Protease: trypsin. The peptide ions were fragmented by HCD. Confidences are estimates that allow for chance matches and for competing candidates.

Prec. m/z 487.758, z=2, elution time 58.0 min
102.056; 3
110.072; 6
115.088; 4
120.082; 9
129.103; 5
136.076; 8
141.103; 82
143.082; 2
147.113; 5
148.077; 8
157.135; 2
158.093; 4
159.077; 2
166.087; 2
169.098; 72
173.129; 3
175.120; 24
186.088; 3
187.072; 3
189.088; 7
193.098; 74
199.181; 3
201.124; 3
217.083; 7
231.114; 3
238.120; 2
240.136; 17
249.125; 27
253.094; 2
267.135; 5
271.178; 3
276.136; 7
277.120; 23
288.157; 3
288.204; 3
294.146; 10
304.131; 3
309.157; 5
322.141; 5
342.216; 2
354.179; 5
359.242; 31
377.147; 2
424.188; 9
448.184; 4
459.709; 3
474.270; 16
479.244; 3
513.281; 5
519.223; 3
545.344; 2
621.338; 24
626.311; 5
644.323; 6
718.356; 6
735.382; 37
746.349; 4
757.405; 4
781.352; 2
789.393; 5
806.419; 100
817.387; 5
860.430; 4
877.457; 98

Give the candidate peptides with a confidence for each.
PAANFDAIR (prob. 99%)

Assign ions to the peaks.
y_1	175.120
y_2	288.204
y_3	359.242
y_4	474.270
y_5	621.338
y_6	735.382
y_7	806.419
y_8	877.457
b_2	169.098
b_3	240.136
b_4	354.179
y_1-NH3	158.093
y_2-NH3	271.178
y_3-NH3	342.216
y_6-NH3	718.356
y_7-NH3	789.393
y_8-NH3	860.430
a_2	141.103
p-NH3++	479.244
int AA-CO	115.088
int AA	143.082
int DA-CO	159.077
int AN	186.088
int DA	187.072
int NFD	377.147
int ANFD	448.184
imm F	120.082

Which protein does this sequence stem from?
Annexin A7 (ANXA7, P20073), residues 181 to 189.